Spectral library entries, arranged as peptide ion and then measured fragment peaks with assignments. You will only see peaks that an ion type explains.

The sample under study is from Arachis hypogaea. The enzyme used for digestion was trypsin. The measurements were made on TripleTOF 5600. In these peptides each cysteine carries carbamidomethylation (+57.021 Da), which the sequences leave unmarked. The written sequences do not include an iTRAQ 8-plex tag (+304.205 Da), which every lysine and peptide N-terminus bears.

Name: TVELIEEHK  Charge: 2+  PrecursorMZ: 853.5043
[110.0734:42] <imm(H)>
[451.3204:100] <y1>
[588.3745:60] <y2>
[634.3783:79] <b3>
[828.4377:33] <y4-18>
[989.5840:67] <b6>
[1118.6187:58] <b7>
[1300.7374:52] <y8>
Reliability: 99%

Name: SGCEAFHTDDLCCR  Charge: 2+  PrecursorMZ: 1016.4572
[175.1217:2] <y1>
[318.1251:2] <y2-17>
[335.1506:3] <y2>
[392.2489:3] <b1>
[495.1855:5] <y3>
[608.2656:13] <y4>
[723.2939:9] <y5>
[738.3299:2] <b4>
[838.3286:3] <y6>
[939.3774:3] <y7>
[956.4261:3] <b6>
[1007.4226:5] <precursor-18^2>
[1223.5107:5] <y9>
[1294.5188:3] <y10>
[1309.5752:3] <b9>
[1423.5713:10] <y11>
[2031.8650:100] <precursor>
Reliability: 99%

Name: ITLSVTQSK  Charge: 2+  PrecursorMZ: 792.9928
[305.2111:5] <whole tag>
[390.3015:2] <a1>
[418.2961:17] <b1>
[451.3185:3] <y1>
[501.3261:2] <b2-18>
[519.3397:6] <b2>
[538.3489:4] <y2>
[632.4395:2] <b3>
[701.4370:3] <b4-18>
[719.4556:4] <b4>
[767.4507:4] <y4>
[800.5137:3] <b5-18>
[866.5385:2] <y5>
[953.5493:3] <y6>
[1047.6437:2] <b7>
[1066.6305:2] <y7>
[1167.6725:12] <y8>
[1584.9705:100] <precursor>
Reliability: 99%